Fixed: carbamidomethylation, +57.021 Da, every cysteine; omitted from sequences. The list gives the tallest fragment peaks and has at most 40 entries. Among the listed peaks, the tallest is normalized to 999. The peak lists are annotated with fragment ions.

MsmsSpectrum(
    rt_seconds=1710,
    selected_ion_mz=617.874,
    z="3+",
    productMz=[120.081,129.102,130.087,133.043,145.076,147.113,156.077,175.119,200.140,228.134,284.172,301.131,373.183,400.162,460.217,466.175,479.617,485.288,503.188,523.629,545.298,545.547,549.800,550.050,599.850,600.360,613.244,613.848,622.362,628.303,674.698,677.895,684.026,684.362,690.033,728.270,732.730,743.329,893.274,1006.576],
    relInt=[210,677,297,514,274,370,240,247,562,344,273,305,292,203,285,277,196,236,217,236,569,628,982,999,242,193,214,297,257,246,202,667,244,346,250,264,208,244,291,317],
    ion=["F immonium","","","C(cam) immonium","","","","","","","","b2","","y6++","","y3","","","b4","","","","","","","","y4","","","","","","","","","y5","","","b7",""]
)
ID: HYDSDCDCADFHM(ox)Y, probability 80%; alternatively HYDSDCDCADFH(ox)MY, probability 5%
The site of the modification is ambiguous.
Taxon: Bos taurus

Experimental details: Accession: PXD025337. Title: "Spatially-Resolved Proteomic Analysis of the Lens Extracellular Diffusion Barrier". The sample comes from Bos taurus. The protease here was trypsin. Instrument: Q Exactive Plus; fragmentation: HCD.